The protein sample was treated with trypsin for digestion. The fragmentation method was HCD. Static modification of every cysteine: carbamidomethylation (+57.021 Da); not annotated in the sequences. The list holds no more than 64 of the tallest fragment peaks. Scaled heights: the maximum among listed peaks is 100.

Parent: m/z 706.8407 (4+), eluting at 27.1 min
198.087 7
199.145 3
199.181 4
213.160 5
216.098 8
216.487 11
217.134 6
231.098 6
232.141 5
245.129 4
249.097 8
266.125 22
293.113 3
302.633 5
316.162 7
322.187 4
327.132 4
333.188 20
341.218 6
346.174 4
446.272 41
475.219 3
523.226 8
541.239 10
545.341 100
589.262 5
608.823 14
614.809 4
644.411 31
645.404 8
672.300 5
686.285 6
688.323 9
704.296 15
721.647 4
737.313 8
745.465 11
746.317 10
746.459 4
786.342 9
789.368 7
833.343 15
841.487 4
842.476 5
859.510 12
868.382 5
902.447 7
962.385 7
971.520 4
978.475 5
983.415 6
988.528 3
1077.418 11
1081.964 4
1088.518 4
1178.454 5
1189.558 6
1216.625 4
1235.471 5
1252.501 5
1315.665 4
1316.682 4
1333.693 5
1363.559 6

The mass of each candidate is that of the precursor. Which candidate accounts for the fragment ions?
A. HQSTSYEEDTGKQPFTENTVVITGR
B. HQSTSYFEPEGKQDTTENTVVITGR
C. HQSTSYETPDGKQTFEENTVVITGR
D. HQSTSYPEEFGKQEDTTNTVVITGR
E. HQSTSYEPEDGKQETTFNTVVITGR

Candidate A. Matched b and y ion counts: 21 for A, 13 for B, 13 for C, 11 for D and 12 for E.

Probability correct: 99%
Identified fragments: internal QS-H2O (198.087) | internal VV (199.145) | internal VI (213.160) | internal QS (216.098) | internal PF-CO (217.134) | internal TE (231.098) | y2 (232.141) | internal PF (245.129) | b2-NH3 (249.097) | b2 (266.125) | internal YE (293.113) | y3-NH3 (316.162) | y3 (333.188) | internal PFT (346.174) | y4 (446.272) | internal PFTE (475.219) | b5-H2O (523.226) | b5 (541.239) | y5 (545.341) | internal PFTEN (589.262) | y6 (644.411) | b6-H2O (686.285) | b6 (704.296) | b13-H2O^2 (737.313) | y7 (745.465) | b13^2 (746.317) | b14-NH3^2 (786.342) | b7 (833.343) | y8-H2O (841.487) | y8-NH3 (842.476) | y8 (859.510) | b15^2 (868.382) | b8 (962.385) | y9-NH3 (971.520) | b17^2 (983.415) | y9 (988.528) | b9 (1077.418) | b19-H2O^2 (1081.964) | b10 (1178.454) | b11 (1235.471) | y12-NH3 (1316.682) | y12 (1333.693) | b12 (1363.559)